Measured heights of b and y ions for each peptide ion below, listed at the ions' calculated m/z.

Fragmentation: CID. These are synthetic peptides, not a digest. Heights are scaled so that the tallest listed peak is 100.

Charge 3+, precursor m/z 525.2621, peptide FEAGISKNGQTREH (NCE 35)
m/z: 277.118; Int: 21 <b_2>
m/z: 348.155; Int: 4 <b_3>
m/z: 405.177; Int: 1 <b_4>
m/z: 421.199; Int: 1 <y_7^2>
m/z: 485.247; Int: 3 <y_8^2>
m/z: 516.759; Int: 4 <b_10^2>
m/z: 542.268; Int: 2 <y_4>
m/z: 585.305; Int: 7 <y_10^2>
m/z: 605.293; Int: 4 <b_6>
m/z: 613.815; Int: 21 <y_11^2>
m/z: 645.333; Int: 1 <b_12^2>
m/z: 649.334; Int: 100 <y_12^2>
m/z: 709.855; Int: 6 <b_13^2>
m/z: 713.855; Int: 7 <y_13^2>
m/z: 727.348; Int: 2 <y_6>
m/z: 841.391; Int: 2 <y_7>

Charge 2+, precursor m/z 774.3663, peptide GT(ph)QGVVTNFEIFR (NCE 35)
m/z: 322.187; Int: 19 <y_2>
m/z: 367.101; Int: 2 <b_3>
m/z: 413.216; Int: 1 <y_6^2>
m/z: 424.123; Int: 4 <b_4>
m/z: 435.271; Int: 20 <y_3>
m/z: 513.274; Int: 2 <y_8^2>
m/z: 523.191; Int: 2 <b_5>
m/z: 564.314; Int: 24 <y_4>
m/z: 591.319; Int: 4 <y_10^2>
m/z: 622.260; Int: 4 <b_6>
m/z: 655.349; Int: 15 <y_11^2>
m/z: 711.382; Int: 24 <y_5>
m/z: 723.307; Int: 6 <b_7>
m/z: 745.856; Int: 28 <y_12^2>
m/z: 825.425; Int: 29 <y_6>
m/z: 837.350; Int: 4 <b_8>
m/z: 926.473; Int: 97 <y_7>
m/z: 984.419; Int: 2 <b_9>
m/z: 1025.542; Int: 100 <y_8>
m/z: 1113.461; Int: 3 <b_10>
m/z: 1124.610; Int: 7 <y_9>
m/z: 1181.631; Int: 21 <y_10>
m/z: 1226.545; Int: 5 <b_11>
m/z: 1373.614; Int: 3 <b_12>

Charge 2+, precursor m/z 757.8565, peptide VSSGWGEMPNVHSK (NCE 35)
m/z: 234.145; Int: 4 <y_2>
m/z: 331.161; Int: 3 <b_4>
m/z: 371.204; Int: 19 <y_3>
m/z: 470.272; Int: 6 <y_4>
m/z: 471.229; Int: 3 <y_8^2>
m/z: 499.740; Int: 9 <y_9^2>
m/z: 517.241; Int: 17 <b_5>
m/z: 574.262; Int: 5 <b_6>
m/z: 584.315; Int: 7 <y_5>
m/z: 592.779; Int: 11 <y_10^2>
m/z: 621.290; Int: 16 <y_11^2>
m/z: 641.288; Int: 1 <b_12^2>
m/z: 664.806; Int: 44 <y_12^2>
m/z: 681.368; Int: 100 <y_6>
m/z: 684.804; Int: 11 <b_13^2>
m/z: 703.305; Int: 13 <b_7>
m/z: 708.322; Int: 20 <y_13^2>
m/z: 812.408; Int: 54 <y_7>
m/z: 834.345; Int: 22 <b_8>
m/z: 931.398; Int: 1 <b_9>
m/z: 941.451; Int: 19 <y_8>
m/z: 998.472; Int: 96 <y_9>
m/z: 1045.441; Int: 4 <b_10>
m/z: 1144.509; Int: 19 <b_11>
m/z: 1184.552; Int: 12 <y_10>
m/z: 1241.573; Int: 6 <y_11>
m/z: 1281.568; Int: 20 <b_12>
m/z: 1328.605; Int: 4 <y_12>
m/z: 1368.600; Int: 8 <b_13>

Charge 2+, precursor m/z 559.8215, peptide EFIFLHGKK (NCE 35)
m/z: 275.208; Int: 6 <y_2>
m/z: 277.118; Int: 36 <b_2>
m/z: 332.229; Int: 34 <y_3>
m/z: 365.224; Int: 9 <y_6^2>
m/z: 390.202; Int: 19 <b_3>
m/z: 421.766; Int: 31 <y_7^2>
m/z: 422.721; Int: 4 <b_7^2>
m/z: 469.288; Int: 47 <y_4>
m/z: 486.769; Int: 7 <b_8^2>
m/z: 495.300; Int: 62 <y_8^2>
m/z: 537.271; Int: 14 <b_4>
m/z: 582.372; Int: 39 <y_5>
m/z: 650.355; Int: 7 <b_5>
m/z: 729.441; Int: 100 <y_6>
m/z: 787.414; Int: 27 <b_6>
m/z: 842.525; Int: 62 <y_7>
m/z: 844.435; Int: 10 <b_7>
m/z: 972.530; Int: 79 <b_8>
m/z: 989.593; Int: 2 <y_8>

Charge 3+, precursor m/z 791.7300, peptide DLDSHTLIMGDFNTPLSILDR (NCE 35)
m/z: 290.146; Int: 4 <y_2>
m/z: 403.230; Int: 15 <y_3>
m/z: 407.245; Int: 16 <y_7^2>
m/z: 431.177; Int: 1 <b_4>
m/z: 457.769; Int: 4 <y_8^2>
m/z: 513.750; Int: 3 <b_9^2>
m/z: 514.790; Int: 3 <y_9^2>
m/z: 516.314; Int: 7 <y_4>
m/z: 542.261; Int: 3 <b_10^2>
m/z: 568.236; Int: 4 <b_5>
m/z: 588.325; Int: 5 <y_10^2>
m/z: 599.774; Int: 10 <b_11^2>
m/z: 603.346; Int: 25 <y_5>
m/z: 645.838; Int: 8 <y_11^2>
m/z: 669.284; Int: 5 <b_6>
m/z: 673.308; Int: 22 <b_12^2>
m/z: 674.349; Int: 6 <y_12^2>
m/z: 716.430; Int: 27 <y_6>
m/z: 730.330; Int: 27 <b_13^2>
m/z: 739.869; Int: 9 <y_13^2>
m/z: 780.854; Int: 100 <b_14^2>
m/z: 782.368; Int: 35 <b_7>
m/z: 813.483; Int: 80 <y_7>
m/z: 829.380; Int: 1 <b_15^2>
m/z: 852.953; Int: 2 <y_15^2>
m/z: 885.922; Int: 4 <b_16^2>
m/z: 895.452; Int: 21 <b_8>
m/z: 903.477; Int: 1 <y_16^2>
m/z: 914.531; Int: 19 <y_8>
m/z: 929.438; Int: 5 <b_17^2>
m/z: 985.980; Int: 5 <b_18^2>
m/z: 1015.522; Int: 2 <y_18^2>
m/z: 1026.492; Int: 17 <b_9>
m/z: 1028.573; Int: 16 <y_9>
m/z: 1042.522; Int: 3 <b_19^2>
m/z: 1073.036; Int: 3 <y_19^2>
m/z: 1083.514; Int: 4 <b_10>
m/z: 1100.036; Int: 2 <b_20^2>
m/z: 1175.642; Int: 4 <y_10>
m/z: 1198.541; Int: 16 <b_11>
m/z: 1290.669; Int: 1 <y_11>
m/z: 1345.609; Int: 9 <b_12>
m/z: 1347.690; Int: 2 <y_12>
m/z: 1459.652; Int: 6 <b_13>
m/z: 1560.700; Int: 5 <b_14>

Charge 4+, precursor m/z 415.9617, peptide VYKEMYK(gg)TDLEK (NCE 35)
m/z: 147.113; Int: 2 <y_1>
m/z: 195.123; Int: 1 <y_3^2>
m/z: 260.642; Int: 2 <b_4^2>
m/z: 263.139; Int: 5 <b_2>
m/z: 276.155; Int: 3 <y_2>
m/z: 303.161; Int: 2 <y_5^2>
m/z: 326.162; Int: 1 <b_5^2>
m/z: 352.844; Int: 4 <b_7^3>
m/z: 381.190; Int: 3 <y_8^3>
m/z: 386.527; Int: 6 <b_8^3>
m/z: 389.239; Int: 21 <y_3>
m/z: 391.234; Int: 2 <b_3>
m/z: 407.694; Int: 13 <b_6^2>
m/z: 424.230; Int: 9 <y_6^2>
m/z: 424.869; Int: 7 <b_9^3>
m/z: 462.564; Int: 2 <b_10^3>
m/z: 466.903; Int: 23 <y_10^3>
m/z: 504.266; Int: 9 <y_4>
m/z: 505.578; Int: 2 <b_11^3>
m/z: 505.761; Int: 10 <y_7^2>
m/z: 520.277; Int: 2 <b_4>
m/z: 521.257; Int: 100 <y_11^3>
m/z: 528.763; Int: 3 <b_7^2>
m/z: 571.282; Int: 2 <y_8^2>
m/z: 579.287; Int: 3 <b_8^2>
m/z: 605.314; Int: 9 <y_5>
m/z: 635.803; Int: 2 <y_9^2>
m/z: 636.800; Int: 2 <b_9^2>
m/z: 651.317; Int: 2 <b_5>
m/z: 699.850; Int: 2 <y_10^2>

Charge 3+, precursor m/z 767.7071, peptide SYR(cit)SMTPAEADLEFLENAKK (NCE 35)
m/z: 251.103; Int: 3 <b_2>
m/z: 408.188; Int: 4 <b_3>
m/z: 460.288; Int: 2 <y_4>
m/z: 495.220; Int: 2 <b_4>
m/z: 626.260; Int: 2 <b_5>
m/z: 727.308; Int: 1 <b_6>
m/z: 787.907; Int: 21 <y_14^2>
m/z: 838.430; Int: 30 <y_15^2>
m/z: 895.398; Int: 1 <b_8>
m/z: 903.951; Int: 18 <y_16^2>
m/z: 947.467; Int: 100 <y_17^2>
m/z: 1026.009; Int: 13 <y_18^2>

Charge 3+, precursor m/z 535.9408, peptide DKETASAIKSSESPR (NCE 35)
m/z: 175.119; Int: 2 <y_1>
m/z: 244.129; Int: 9 <b_2>
m/z: 272.172; Int: 3 <y_2>
m/z: 331.659; Int: 2 <y_6^2>
m/z: 359.204; Int: 17 <y_3>
m/z: 373.172; Int: 11 <b_3>
m/z: 395.706; Int: 17 <y_7^2>
m/z: 452.248; Int: 5 <y_8^2>
m/z: 474.219; Int: 3 <b_4>
m/z: 488.246; Int: 14 <y_4>
m/z: 516.272; Int: 5 <b_10^2>
m/z: 545.257; Int: 3 <b_5>
m/z: 559.788; Int: 1 <b_11^2>
m/z: 566.801; Int: 19 <y_11^2>
m/z: 575.278; Int: 18 <y_5>
m/z: 617.325; Int: 54 <y_12^2>
m/z: 624.309; Int: 6 <b_12^2>
m/z: 632.289; Int: 2 <b_6>
m/z: 662.310; Int: 69 <y_6>
m/z: 667.825; Int: 1 <b_13^2>
m/z: 681.847; Int: 100 <y_13^2>
m/z: 703.326; Int: 9 <b_7>
m/z: 790.405; Int: 16 <y_7>
m/z: 816.410; Int: 18 <b_8>
m/z: 903.489; Int: 3 <y_8>
m/z: 944.505; Int: 3 <b_9>